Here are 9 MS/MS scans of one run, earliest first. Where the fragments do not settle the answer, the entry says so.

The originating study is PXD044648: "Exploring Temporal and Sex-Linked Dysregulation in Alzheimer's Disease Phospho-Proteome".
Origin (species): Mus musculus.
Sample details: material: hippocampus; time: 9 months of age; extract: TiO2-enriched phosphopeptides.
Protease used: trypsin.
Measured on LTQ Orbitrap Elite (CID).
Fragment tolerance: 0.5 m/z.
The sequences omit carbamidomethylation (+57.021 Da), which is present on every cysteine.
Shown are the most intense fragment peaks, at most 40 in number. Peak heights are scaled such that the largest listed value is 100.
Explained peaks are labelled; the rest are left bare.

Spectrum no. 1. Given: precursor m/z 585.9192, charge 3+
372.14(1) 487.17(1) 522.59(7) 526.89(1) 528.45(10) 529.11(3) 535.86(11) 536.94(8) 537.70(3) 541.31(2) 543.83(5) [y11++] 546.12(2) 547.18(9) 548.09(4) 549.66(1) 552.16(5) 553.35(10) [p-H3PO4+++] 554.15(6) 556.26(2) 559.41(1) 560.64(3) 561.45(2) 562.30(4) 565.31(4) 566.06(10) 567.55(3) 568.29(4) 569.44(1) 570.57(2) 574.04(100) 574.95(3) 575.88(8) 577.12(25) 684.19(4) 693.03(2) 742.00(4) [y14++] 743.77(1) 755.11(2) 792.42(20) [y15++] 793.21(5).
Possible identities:
#1 ATTDNS(ph)PSSKAEDGPAK, 80%

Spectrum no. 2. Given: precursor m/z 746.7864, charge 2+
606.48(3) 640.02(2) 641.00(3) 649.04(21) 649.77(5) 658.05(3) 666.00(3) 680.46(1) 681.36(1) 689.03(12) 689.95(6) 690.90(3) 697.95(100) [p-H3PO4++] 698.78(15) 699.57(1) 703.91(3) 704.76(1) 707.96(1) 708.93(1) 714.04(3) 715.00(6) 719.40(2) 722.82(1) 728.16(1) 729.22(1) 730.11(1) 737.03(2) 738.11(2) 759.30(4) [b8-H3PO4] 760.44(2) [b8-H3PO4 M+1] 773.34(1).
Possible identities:
#1 GGS(ph)SAS(ph)LHNSLM(ox)R, 30%
#2 GGS(ph)S(ph)ASLHNSLM(ox)R, 20%
#3 GGS(ph)SASLHNS(ph)LM(ox)R, 15%
#4 GGSS(ph)AS(ph)LHNSLM(ox)R, 15%
The doubt is over which residue is modified.

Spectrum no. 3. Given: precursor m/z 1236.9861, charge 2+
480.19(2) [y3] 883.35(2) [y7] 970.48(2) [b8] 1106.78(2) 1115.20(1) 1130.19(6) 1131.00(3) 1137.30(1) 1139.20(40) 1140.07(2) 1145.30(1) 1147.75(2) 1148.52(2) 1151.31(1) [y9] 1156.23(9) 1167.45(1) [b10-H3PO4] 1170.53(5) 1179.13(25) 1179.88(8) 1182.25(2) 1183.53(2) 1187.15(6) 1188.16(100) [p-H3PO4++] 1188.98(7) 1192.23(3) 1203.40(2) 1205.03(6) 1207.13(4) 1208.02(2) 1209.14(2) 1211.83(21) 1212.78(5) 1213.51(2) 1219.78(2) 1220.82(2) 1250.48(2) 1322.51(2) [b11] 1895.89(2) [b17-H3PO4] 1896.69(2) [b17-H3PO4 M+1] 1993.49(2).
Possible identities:
#1 IAELEEERS(ph)QGS(ph)TSNSDWM(ox)K, 40%
#2 IAELEEERS(ph)QGST(ph)SNSDWM(ox)K, 25%
#3 IAELEEERS(ph)QGSTS(ph)NSDWM(ox)K, 15%
#4 IAELEEERS(ph)QGSTSNS(ph)DWM(ox)K, 10%
The doubt is over which residue is modified.

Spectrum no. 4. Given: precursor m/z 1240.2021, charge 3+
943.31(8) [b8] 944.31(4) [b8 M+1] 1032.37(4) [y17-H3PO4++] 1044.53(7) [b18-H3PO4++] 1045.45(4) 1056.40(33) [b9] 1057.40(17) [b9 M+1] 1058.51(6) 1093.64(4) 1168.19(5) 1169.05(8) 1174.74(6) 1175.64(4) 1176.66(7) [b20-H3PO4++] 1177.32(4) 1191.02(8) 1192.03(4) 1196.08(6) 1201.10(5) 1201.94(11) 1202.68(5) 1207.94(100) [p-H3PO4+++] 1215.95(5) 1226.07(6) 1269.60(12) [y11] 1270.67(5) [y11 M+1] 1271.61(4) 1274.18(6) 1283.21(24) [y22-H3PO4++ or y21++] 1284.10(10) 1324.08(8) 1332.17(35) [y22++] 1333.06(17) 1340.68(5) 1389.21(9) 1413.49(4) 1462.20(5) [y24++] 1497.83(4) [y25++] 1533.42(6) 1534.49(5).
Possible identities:
#1 LHESEEAFIPDDSSQYRT(ph)PS(ph)PGEQQQVQEVK, 45%
#2 LHESEEAFIPDDS(ph)SQYRTPS(ph)PGEQQQVQEVK, 15%
#3 LHESEEAFIPDDSS(ph)QYRTPS(ph)PGEQQQVQEVK, 15%
The doubt is over which residue is modified.

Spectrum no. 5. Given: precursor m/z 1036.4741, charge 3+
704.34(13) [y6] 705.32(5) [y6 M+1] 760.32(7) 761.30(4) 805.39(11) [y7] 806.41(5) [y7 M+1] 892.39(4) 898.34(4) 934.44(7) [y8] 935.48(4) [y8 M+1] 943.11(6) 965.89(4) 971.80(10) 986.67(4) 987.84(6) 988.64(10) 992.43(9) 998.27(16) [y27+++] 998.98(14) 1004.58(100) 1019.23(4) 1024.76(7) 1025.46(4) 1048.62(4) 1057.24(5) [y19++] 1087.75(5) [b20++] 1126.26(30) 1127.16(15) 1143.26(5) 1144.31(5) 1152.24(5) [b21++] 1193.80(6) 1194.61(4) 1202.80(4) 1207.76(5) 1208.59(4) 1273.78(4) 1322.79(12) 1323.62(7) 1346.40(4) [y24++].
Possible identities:
#1 DTSLPKGDT(ph)PPPETITDTNLETPSDTER, 15%
#2 DTSLPKGDTPPPETITDT(ph)NLETPSDTER, 10%
#3 DTSLPKGDTPPPETIT(ph)DTNLETPSDTER, 10%
#4 DTSLPKGDTPPPET(ph)ITDTNLETPSDTER, 10%
The doubt is over which residue is modified.

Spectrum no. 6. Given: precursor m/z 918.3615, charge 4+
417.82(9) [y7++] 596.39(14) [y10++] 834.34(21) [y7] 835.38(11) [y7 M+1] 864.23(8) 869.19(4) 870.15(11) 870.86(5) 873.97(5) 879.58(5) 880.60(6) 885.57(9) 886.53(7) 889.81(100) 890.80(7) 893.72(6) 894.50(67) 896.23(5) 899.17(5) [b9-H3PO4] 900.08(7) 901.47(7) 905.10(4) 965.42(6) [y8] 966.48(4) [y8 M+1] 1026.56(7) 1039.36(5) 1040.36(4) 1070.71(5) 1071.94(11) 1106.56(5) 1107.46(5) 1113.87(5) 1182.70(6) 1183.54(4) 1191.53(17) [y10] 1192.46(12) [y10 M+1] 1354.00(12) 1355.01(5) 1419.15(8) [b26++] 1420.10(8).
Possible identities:
#1 GPSS(ph)QEDESGGLEDS(ph)PDRGACSTPEMPQFESVK, 10%
#2 GPS(ph)SQEDESGGLEDS(ph)PDRGACSTPEMPQFESVK, 10%
#3 GPSSQEDESGGLEDS(ph)PDRGACST(ph)PEMPQFESVK, 10%
#4 GPSSQEDESGGLEDS(ph)PDRGACS(ph)TPEMPQFESVK, 5%
The doubt is over which residue is modified.

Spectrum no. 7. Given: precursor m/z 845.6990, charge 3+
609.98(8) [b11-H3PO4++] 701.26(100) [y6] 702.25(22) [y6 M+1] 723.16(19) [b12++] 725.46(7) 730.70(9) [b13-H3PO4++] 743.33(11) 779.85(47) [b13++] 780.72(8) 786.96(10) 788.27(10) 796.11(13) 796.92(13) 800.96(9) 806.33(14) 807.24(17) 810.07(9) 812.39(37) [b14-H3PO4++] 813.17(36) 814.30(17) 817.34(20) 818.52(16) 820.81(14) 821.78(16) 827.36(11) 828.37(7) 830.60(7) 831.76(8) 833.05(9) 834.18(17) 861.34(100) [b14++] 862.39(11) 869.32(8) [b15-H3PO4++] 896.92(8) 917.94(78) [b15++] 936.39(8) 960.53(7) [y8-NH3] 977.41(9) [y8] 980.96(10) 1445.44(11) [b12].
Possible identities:
#1 (pyro)-QNS(ph)ATERADS(ph)IEIYIPEAQTR, 65%
#2 (pyro)-QNS(ph)AT(ph)ERADSIEIYIPEAQTR, 15%
#3 (pyro)-QNSAT(ph)ERADS(ph)IEIYIPEAQTR, 10%
The doubt is over which residue is modified.

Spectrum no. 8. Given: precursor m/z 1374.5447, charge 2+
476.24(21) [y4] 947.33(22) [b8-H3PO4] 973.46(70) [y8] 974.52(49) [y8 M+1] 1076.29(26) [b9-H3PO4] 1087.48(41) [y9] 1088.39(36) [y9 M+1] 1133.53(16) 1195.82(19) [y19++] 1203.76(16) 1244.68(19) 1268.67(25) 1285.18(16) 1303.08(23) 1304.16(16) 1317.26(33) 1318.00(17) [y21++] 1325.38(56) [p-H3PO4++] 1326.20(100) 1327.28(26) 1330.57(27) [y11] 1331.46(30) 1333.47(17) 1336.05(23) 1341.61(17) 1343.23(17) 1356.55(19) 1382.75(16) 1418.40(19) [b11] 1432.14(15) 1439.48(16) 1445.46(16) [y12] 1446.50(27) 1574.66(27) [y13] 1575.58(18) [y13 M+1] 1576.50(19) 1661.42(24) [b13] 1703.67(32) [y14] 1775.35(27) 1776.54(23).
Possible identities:
#1 LDEEDT(ph)DFEEDNENPDWVSELK, 90%
Mass error: +3.7 ppm
Intensity explained: 48%
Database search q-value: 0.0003

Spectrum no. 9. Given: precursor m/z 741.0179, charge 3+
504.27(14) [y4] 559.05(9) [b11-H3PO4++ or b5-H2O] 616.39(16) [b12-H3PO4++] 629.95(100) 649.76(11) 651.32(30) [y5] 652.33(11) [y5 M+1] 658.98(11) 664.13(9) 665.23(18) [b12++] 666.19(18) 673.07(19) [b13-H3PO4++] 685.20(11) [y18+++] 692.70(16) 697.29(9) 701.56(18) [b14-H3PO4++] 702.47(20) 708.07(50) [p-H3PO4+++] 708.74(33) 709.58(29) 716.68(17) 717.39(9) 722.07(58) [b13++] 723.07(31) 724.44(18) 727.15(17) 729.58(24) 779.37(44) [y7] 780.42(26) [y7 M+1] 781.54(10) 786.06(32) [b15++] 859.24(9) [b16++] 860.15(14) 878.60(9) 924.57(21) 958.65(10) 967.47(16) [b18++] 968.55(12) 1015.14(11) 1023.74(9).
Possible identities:
#1 (pyro)-QGLKS(ph)PPESLNDLGAFESLR, 70%
#2 (pyro)-QGLKSPPES(ph)LNDLGAFESLR, 20%
The doubt is over which residue is modified.